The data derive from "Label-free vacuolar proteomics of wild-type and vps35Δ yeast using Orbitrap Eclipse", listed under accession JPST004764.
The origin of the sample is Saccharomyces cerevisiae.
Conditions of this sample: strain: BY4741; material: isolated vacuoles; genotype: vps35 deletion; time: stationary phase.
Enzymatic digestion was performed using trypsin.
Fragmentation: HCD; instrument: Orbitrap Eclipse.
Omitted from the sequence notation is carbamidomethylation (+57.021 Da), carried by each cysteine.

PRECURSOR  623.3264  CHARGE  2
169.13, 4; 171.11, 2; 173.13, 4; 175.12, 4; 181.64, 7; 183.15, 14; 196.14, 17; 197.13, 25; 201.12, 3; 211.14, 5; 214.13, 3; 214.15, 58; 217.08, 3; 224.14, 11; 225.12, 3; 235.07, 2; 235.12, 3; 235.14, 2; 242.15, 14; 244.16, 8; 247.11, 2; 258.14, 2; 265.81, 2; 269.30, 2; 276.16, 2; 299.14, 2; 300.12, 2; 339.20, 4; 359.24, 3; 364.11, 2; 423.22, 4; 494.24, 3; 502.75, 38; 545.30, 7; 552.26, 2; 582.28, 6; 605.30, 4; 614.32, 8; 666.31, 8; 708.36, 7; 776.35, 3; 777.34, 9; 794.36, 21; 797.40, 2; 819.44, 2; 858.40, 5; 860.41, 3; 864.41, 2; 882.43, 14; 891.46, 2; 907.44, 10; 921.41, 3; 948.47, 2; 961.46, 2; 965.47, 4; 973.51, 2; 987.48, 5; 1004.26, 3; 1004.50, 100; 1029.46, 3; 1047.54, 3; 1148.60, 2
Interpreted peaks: 276.16 is y2+, 423.22 is y3+, 552.26 is y4+, 666.31 is y5+, 794.36 is y6+, 907.44 is y7+, 1004.50 is y8+, 502.75 is y8++, 242.15 is b2+, 339.20 is b3+, 258.14 is y2-H2O+, 776.35 is y6-H2O+, 777.34 is y6-NH3+, 987.48 is y8-NH3+, 494.24 is y8-NH3++, 224.14 is b2-H2O+, 225.12 is b2-NH3+, 214.15 is a2+, 614.32 is parent-H2O++, 183.15 is IP-CO internal, 211.14 is IP internal, 582.28 is PIQNE internal
Putative peptide: QIPIQNEFEK
Assignment confidence: high, 99%
Mods: none | Chemical formula: C56H88N14O18 | Monoisotopic mass: 1244.6401 Da | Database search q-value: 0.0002 | Observed mass: 1244.638 Da | Stretches of unproven order: Q1-I2, E9-K10